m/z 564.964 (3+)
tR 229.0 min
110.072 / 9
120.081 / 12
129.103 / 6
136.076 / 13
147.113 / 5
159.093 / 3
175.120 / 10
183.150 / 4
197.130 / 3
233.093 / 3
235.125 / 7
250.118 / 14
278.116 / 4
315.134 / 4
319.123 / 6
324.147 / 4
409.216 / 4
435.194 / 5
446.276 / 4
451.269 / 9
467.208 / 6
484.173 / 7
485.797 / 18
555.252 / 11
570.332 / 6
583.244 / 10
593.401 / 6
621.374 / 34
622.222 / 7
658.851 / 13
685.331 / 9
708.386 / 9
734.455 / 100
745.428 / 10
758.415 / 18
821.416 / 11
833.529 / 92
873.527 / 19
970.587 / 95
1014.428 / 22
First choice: NYVC(cam)WHVLGLIYR [very strong]
Modified residues: carbamidomethylation on C4
Matched intensity: 70%
Cleavages seen: 8 of 12
From protein: N-terminal acetyltransferase complex subunit NA RG 1, putative (BN1205_064170, B6KDY4)
Observed mass: 1691.870 Da
Interpreted peaks:
110.072 / 9 "Imm-H"
120.081 / 12 "n/a"
129.103 / 6 "n/a"
136.076 / 13 "Imm-Y"
147.113 / 5 "n/a"
159.093 / 3 "Imm-W"
175.120 / 10 "y(1)"
183.150 / 4 "n/a"
197.130 / 3 "n/a"
233.093 / 3 "n/a"
235.125 / 7 "n/a"
250.118 / 14 "a(2)"
278.116 / 4 "b(2)"
315.134 / 4 "n/a"
319.123 / 6 "n/a"
324.147 / 4 "internal WH"
409.216 / 4 "n/a"
435.194 / 5 "n/a"
446.276 / 4 "n/a"
451.269 / 9 "y(3)"
467.208 / 6 "n/a"
484.173 / 7 "n/a"
485.797 / 18 "y(8)^2+"
555.252 / 11 "n/a"
570.332 / 6 "y(9)-NH3^2+"
583.244 / 10 "internal VC(cam)WH"
593.401 / 6 "n/a"
621.374 / 34 "y(5)"
622.222 / 7 "n/a"
658.851 / 13 "y(10)^2+"
685.331 / 9 "n/a"
708.386 / 9 "y(11)^2+"
734.455 / 100 "y(6)"
745.428 / 10 "n/a"
758.415 / 18 "n/a"
821.416 / 11 "n/a"
833.529 / 92 "y(7)"
873.527 / 19 "n/a"
970.587 / 95 "y(8)"
1014.428 / 22 "n/a"

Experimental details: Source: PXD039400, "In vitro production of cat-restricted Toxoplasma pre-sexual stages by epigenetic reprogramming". Species listed for the study: Homo sapiens and Toxoplasma gondii RH. Conditions of this sample: strain: RH AP2XII-1 mAID / AP2XI-2 mAID; material: infected human foreskin fibroblast cells; genotype: AP2XII-1 and AP2XI-2 conditional double knockdown (auxin-inducible degron); treatment: indole-3-acetic acid (AP2 depletion); time: 48 h; medium: DMEM with 10% fetal bovine serum. Protease: trypsin. What were the spectra measured on? Q Exactive HF.